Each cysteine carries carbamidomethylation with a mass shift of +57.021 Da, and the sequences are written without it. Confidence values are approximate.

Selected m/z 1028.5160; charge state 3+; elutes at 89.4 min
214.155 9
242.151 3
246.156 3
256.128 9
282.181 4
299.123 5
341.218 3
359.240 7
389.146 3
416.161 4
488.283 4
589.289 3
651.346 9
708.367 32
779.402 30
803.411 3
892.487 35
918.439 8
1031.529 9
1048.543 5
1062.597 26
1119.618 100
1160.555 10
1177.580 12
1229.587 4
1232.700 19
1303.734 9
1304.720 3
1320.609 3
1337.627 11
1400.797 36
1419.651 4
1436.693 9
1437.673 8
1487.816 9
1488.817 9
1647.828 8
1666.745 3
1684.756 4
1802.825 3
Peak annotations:
246.156 → y2 +AR
359.240 → y3 +L
488.283 → y4 +E
651.346 → y5 +Y
708.367 → y6 +G
779.402 → y7 +A
892.487 → y8 +L
1062.597 → y10 +GI
1119.618 → y11 +G
1232.700 → y12 +I
1303.734 → y13 +A
1400.797 → y14 +P
1487.816 → y15 +S
1647.828 → y16 +C
242.151 → b2 +QI
1048.543 → b9
1177.580 → b10 +E
589.289 → b10++
1337.627 → b11 +C
1436.693 → b12 +V
803.411 → b7-NH3
918.439 → b8-NH3
1031.529 → b9-NH3
1160.555 → b10-NH3
1320.609 → b11-NH3
1419.651 → b12-NH3
1666.745 → b14-NH3
214.155 → a2
256.128 → int(SPA)
282.181 → int(PAI)
341.218 → int(IGGI)
389.146 → int(ECV)
416.161 → int(CSPA)
1488.817 → y15 isotope
Rank 1: QIQEAHLDIECVCSPAIGGILAGYELAR
Est. probability: 0.99
Not ruled out: none
Elemental formula: C133H215N37O43S2; Backbone bonds with an ion: 18 of 27; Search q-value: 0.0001; From protein: Orotate phosphoribosyltransferase (pyrE, A0ABD6QW42); Organism: Helicobacter pylori; Precursor neutral mass: 3082.526 Da; Order not shown by the fragments: Q1-I2, Q3-I9, G19-I20, A27-R28

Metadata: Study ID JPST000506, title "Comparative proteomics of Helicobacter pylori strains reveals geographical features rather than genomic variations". Conditions of this sample: organism: Helicobacter pylori. Digestion enzyme: trypsin.